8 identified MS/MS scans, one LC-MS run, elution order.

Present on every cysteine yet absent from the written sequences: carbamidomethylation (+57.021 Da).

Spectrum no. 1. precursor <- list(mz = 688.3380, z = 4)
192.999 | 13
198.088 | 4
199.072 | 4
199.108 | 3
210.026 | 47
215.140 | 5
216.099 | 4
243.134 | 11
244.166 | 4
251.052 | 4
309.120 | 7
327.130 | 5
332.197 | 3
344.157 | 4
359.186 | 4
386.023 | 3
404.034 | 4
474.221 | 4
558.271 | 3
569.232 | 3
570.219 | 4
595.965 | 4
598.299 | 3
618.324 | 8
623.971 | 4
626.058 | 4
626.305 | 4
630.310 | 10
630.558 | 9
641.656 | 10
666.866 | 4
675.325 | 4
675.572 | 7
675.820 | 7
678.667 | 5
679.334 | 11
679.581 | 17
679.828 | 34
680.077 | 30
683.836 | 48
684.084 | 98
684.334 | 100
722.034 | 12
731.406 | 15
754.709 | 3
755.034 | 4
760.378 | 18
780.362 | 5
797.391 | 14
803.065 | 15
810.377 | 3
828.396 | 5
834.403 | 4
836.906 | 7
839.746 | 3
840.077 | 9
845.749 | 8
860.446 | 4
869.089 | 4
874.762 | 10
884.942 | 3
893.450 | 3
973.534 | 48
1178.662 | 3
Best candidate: QSQQDLQHLLGEQQERDREQER
Confidence: high, 99%
Mass error: +3.7 ppm; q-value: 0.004; Neutral mass: 2749.323 Da
Matched peaks: 198.09: b2-H2O | 199.07: b2-NH3 | 216.10: b2 | 327.13: b3-NH3 | 344.16: b3 | 359.19: y5 2+ | 474.22: b8-H2O 2+ | 558.27: y13 3+ | 569.23: b5-H2O | 570.22: b5-NH3 | 595.97: y14 3+ | 641.66: y15 3+ | 678.67: b17 3+ | 683.84: prec-H2O 4+ | 684.08: prec-NH3 4+ | 684.33: y16 3+ | 722.03: y17 3+ | 760.38: y18 3+ | 780.36: y12 2+ | 803.07: y19 3+ | 810.38: b7-H2O | 828.40: b7 | 836.91: y13 2+ | 845.75: y20 3+ | 874.76: y21 3+ | 884.94: y14-NH3 2+ | 893.45: y14 2+

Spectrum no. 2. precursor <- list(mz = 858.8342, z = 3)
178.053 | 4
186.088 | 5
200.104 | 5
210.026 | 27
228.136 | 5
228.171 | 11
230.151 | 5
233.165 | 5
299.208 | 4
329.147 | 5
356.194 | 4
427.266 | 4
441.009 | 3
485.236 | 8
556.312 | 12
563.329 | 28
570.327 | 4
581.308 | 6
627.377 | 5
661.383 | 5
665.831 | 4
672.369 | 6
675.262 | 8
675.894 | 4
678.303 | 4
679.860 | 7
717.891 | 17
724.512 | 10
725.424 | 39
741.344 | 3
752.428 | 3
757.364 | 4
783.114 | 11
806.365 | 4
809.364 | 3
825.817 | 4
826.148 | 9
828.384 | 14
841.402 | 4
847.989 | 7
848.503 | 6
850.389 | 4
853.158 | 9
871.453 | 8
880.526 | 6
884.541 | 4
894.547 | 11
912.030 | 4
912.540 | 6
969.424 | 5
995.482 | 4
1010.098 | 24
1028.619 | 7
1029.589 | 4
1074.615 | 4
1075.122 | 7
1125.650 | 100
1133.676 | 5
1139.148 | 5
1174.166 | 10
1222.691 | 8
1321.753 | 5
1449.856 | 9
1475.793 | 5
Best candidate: VKAQEPVKGPVSTKPGSCPIILIR
Confidence: fairly high, 90%
Mass error: +3.1 ppm; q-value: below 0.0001; Neutral mass: 2573.481 Da
Matched peaks: 200.10: internal AQ | 228.17: b2 | 230.15: internal TK | 299.21: b3 | 329.15: internal AQE | 427.27: b4 | 556.31: b5 | 563.33: y10 2+ | 627.38: y11 2+ | 661.38: b13 2+ | 724.51: y6 | 725.42: b14 2+ | 752.43: b7 | 783.11: y22 3+ | 825.82: y23 3+ | 826.15: y23 3+ isotope | 847.99: y16 2+ | 853.16: prec-NH3 3+ | 880.53: b8 | 884.54: y7 | 912.03: y17 2+ | 912.54: y17 2+ isotope | 1010.10: y19 2+ | 1074.62: y20 2+ | 1075.12: y20 2+ isotope | 1125.65: y10 | 1133.68: b11 | 1174.17: y22 2+ | 1321.75: b13 | 1449.86: b14

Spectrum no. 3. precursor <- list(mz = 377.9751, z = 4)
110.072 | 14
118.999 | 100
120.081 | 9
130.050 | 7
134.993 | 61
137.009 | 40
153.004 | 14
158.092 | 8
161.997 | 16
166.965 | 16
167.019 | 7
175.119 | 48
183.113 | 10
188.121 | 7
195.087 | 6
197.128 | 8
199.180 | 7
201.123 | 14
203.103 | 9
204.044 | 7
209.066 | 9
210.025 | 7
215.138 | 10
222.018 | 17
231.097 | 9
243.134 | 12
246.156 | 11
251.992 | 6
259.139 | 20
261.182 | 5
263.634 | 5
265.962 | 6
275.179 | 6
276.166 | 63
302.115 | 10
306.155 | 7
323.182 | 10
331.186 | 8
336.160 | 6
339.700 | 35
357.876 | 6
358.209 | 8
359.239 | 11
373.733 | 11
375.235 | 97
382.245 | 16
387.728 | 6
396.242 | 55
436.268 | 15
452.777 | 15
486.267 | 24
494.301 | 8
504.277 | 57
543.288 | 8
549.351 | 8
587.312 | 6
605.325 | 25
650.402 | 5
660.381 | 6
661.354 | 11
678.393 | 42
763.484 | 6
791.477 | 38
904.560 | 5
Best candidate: KGHILELLTEVTR
Confidence: high, 99%
Mass error: -0.6 ppm; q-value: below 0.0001; Neutral mass: 1507.871 Da
Matched peaks: 110.07: Imm-H | 158.09: y1-NH3 | 175.12: y1 | 183.11: internal VT-H2O | 188.12: y3 2+ | 195.09: internal GH | 197.13: internal LT-H2O | 201.12: internal VT | 203.10: internal TE-CO | 215.14: internal LT | 231.10: internal TE | 243.13: internal LE | 259.14: y2-NH3 | 275.18: b5 2+ | 276.17: y2 | 306.16: b3-NH3 | 323.18: b3 | 331.19: b6-NH3 2+ | 339.70: b6 2+ | 358.21: y3-NH3 | 375.24: y3 | 387.73: b7-NH3 2+ | 396.24: b7 2+ | 436.27: b4 | 486.27: y4-H2O | 494.30: b9-H2O 2+ | 504.28: y4 | 549.35: b5 | 587.31: y5-H2O | 605.33: y5 | 650.40: a6 | 660.38: b6-H2O | 678.39: b6 | 763.48: a7 | 791.48: b7 | 904.56: b8

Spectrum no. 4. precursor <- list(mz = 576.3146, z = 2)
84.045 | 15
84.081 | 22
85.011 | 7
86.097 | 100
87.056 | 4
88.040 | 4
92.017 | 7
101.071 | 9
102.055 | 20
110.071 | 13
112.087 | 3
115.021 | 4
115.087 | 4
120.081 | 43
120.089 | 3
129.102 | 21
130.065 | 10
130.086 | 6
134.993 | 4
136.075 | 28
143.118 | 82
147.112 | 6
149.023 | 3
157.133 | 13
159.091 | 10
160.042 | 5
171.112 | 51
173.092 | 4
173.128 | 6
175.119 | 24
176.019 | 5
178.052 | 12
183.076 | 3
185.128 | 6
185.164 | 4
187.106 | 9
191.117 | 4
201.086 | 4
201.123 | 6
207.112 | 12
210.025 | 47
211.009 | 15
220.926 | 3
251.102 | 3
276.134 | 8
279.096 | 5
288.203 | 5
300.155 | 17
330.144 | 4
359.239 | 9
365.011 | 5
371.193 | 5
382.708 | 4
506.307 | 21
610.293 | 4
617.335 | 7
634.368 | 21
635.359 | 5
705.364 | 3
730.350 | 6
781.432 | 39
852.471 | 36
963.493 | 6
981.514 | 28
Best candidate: GLEAFQFALR
Confidence: high, 99%
Mass error: +1.0 ppm; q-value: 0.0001; Neutral mass: 1150.615 Da
Matched peaks: 84.05: Imm-E-H2O | 86.10: Imm-L/I | 101.07: Imm-Q | 102.06: Imm-E | 112.09: Imm-R-NH3 | 120.08: Imm-F | 143.12: a2 | 157.13: internal AL-CO | 171.11: b2 | 173.09: internal EA-CO | 175.12: y1 | 183.08: internal EA-H2O | 185.13: internal AL | 201.09: internal EA | 276.13: internal FQ | 288.20: y2 | 300.16: b3 | 359.24: y3 | 371.19: b4 | 382.71: y6-NH3 2+ | 506.31: y4 | 617.34: y5-NH3 | 634.37: y5 | 781.43: y6 | 852.47: y7 | 981.51: y8

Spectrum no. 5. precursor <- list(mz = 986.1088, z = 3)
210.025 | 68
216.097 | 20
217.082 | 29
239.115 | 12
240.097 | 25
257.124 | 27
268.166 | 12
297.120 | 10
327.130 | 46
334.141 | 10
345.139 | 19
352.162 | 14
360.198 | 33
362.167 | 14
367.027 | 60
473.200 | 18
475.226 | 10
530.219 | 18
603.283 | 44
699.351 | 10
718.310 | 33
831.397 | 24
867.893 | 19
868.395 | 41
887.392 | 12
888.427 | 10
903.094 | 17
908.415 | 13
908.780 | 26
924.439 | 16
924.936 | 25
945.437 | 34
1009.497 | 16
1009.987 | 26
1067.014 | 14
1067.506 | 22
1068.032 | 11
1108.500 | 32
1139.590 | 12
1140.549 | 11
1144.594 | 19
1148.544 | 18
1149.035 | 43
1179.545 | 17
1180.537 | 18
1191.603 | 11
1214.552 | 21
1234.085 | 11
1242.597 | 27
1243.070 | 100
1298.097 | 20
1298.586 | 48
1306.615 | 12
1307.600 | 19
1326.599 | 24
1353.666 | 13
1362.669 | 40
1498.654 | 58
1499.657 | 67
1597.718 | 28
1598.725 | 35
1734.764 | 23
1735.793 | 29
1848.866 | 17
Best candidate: DTQQGMYDAVLHVGDFAYNLDQDNAR
Confidence: high, 99%
Mass error: -1.6 ppm; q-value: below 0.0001; Neutral mass: 2955.305 Da
Matched peaks: 217.08: b2 | 327.13: b3-H2O | 334.14: internal DFA | 345.14: b3 | 360.20: y3 | 473.20: b4 | 475.23: y4 | 530.22: b5 | 603.28: y5 | 718.31: y6 | 831.40: y7 | 867.89: y15 2+ | 924.44: y16 2+ | 924.94: y16 2+ isotope | 945.44: y8 | 1009.50: y18 2+ | 1067.01: y19 2+ | 1108.50: y9 | 1148.54: y20 2+ | 1179.55: y10 | 1298.10: y23-NH3 2+ | 1306.62: y23 2+ | 1326.60: y11 | 1498.65: y13 | 1499.66: y13 isotope | 1597.72: y14 | 1598.73: y14 isotope | 1734.76: y15

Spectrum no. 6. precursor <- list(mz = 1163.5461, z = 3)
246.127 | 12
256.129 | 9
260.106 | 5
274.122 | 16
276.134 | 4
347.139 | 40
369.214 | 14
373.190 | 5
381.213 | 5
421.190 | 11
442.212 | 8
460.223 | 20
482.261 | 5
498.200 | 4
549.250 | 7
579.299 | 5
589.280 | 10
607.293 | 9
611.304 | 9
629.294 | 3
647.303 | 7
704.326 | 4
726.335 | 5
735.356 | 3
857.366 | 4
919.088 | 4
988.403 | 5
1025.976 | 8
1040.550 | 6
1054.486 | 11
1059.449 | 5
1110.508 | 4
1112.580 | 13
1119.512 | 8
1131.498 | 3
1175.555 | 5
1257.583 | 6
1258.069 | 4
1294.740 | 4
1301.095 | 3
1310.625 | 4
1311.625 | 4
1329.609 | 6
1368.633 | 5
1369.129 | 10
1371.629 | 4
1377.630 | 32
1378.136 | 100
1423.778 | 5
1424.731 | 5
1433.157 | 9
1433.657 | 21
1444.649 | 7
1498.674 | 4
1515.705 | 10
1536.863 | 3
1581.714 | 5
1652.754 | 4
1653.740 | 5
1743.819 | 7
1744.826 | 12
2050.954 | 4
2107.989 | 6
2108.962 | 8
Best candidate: SVCLFQPGSYLEGPPGFAHGGSLAAMMDETFSK
Confidence: fairly high, 90%
Mass error: +8.0 ppm; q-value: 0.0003; Neutral mass: 3487.616 Da
Matched peaks: 246.13: internal CL-CO | 260.11: internal VC | 274.12: internal CL | 276.13: internal FQ | 347.14: b3 | 373.19: internal VCL | 381.21: y3 | 421.19: internal CLF | 442.21: b4-H2O | 460.22: b4 | 482.26: y4 | 549.25: internal CLFQ | 579.30: a5 | 589.28: b5-H2O | 607.29: b5 | 611.30: y5 | 647.30: internal PGSYLE | 726.34: y6 | 735.36: b6 | 857.37: y7 | 988.40: y8 | 1025.98: y20 2+ | 1054.49: y21 2+ | 1059.45: y9 | 1110.51: y22-NH3 2+ | 1175.56: y23 2+ | 1368.63: y27-H2O 2+ | 1369.13: y27-NH3 2+ | 1377.63: y27 2+ | 1378.14: y27 2+ isotope | 1433.16: y28-NH3 2+ | 1433.66: y28-NH3 2+ isotope | 1444.65: y14 | 1581.71: y15 | 1652.75: y16 | 2050.95: y20 | 2107.99: y21

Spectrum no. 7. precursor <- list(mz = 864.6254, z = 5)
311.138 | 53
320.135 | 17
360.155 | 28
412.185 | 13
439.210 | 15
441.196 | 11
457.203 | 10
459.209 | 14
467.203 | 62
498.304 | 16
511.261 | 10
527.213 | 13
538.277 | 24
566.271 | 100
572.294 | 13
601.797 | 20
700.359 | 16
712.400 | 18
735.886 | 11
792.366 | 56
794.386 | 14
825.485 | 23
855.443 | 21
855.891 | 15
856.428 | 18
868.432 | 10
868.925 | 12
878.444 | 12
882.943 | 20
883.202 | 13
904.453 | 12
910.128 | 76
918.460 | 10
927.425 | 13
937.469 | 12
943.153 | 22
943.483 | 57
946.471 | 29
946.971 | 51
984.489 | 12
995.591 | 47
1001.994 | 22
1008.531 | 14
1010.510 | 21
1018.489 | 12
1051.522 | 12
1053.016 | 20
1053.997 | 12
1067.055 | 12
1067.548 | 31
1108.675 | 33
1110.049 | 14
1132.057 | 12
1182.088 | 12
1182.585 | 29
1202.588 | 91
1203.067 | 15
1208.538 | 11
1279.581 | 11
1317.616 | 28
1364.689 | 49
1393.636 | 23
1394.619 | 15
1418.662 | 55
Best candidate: [Gln->pyro-Glu]-QHAFVPEPFDGANVVPNLWLHSFEVINDLNHWDHITK
Confidence: fairly high, 90%
Mass error: -2.7 ppm; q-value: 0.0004; Neutral mass: 4318.091 Da
Matched peaks: 320.14: b3 | 360.16: internal PFD | 439.21: a4 | 457.20: internal NDLN | 467.20: b4 | 498.30: y4 | 538.28: a5 | 566.27: b5 | 792.37: b7 | 794.39: y13-NH3 2+ | 910.13: y22 3+ | 918.46: y7-H2O | 943.15: y23 3+ | 943.48: y23 3+ isotope | 984.49: y16 2+ | 1018.49: b9-H2O | 1051.52: b19 2+ | 1053.02: y17 2+ | 1202.59: y19 2+ | 1208.54: b11 | 1279.58: b12 | 1364.69: y22 2+ | 1393.64: b13

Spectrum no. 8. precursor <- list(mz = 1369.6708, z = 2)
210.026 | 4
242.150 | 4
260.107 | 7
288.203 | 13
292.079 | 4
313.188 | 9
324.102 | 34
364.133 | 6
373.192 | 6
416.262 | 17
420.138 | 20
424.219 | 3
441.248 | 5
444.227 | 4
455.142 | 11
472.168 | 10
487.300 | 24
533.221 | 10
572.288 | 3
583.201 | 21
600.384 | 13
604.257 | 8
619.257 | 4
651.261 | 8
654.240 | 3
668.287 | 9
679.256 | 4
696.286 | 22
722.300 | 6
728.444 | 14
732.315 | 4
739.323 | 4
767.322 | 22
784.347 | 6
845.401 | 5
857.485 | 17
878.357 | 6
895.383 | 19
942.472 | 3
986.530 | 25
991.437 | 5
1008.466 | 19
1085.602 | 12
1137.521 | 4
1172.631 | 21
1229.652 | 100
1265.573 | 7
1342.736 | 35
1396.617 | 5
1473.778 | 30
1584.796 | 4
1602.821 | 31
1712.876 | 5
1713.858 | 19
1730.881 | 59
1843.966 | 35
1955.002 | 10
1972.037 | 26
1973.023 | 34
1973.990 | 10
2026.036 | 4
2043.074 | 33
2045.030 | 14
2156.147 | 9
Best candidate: YCMQLAQIQEMIGSVEEQLAQLR
Confidence: high, 99%
Mass error: +1.2 ppm; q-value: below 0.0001; Neutral mass: 2737.327 Da
Matched peaks: 242.15: internal QL | 260.11: internal MQ | 288.20: y2 | 292.08: internal CM | 313.19: internal QLA | 324.10: b2 | 373.19: internal MQL | 416.26: y3 | 420.14: internal CMQ | 441.25: internal QLAQ | 444.23: internal MQLA | 455.14: b3 | 487.30: y4 | 533.22: internal CMQL | 583.20: b4 | 600.38: y5 | 668.29: a5 | 679.26: b5-NH3 | 696.29: b5 | 728.44: y6 | 767.32: b6 | 857.49: y7 | 878.36: b7-NH3 | 895.38: b7 | 986.53: y8 | 991.44: b8-NH3 | 1008.47: b8 | 1085.60: y9 | 1172.63: y10 | 1229.65: y11 | 1265.57: b10 | 1342.74: y12 | 1396.62: b11 | 1473.78: y13 | 1584.80: y14-H2O | 1602.82: y14 | 1712.88: y15-H2O | 1713.86: y15-NH3 | 1730.88: y15 | 1843.97: y16 | 1955.00: y17-NH3 | 1972.04: y17 | 2026.04: y18-NH3 | 2043.07: y18 | 2156.15: y19

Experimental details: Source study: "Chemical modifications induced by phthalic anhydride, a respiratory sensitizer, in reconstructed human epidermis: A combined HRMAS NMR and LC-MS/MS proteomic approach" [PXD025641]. Species of origin: Homo sapiens. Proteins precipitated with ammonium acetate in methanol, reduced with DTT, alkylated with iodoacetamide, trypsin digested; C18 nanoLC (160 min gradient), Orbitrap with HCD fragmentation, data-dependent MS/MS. Recorded for this sample: material: reconstructed human epidermis. Digested with trypsin. Measured on Q Exactive HF.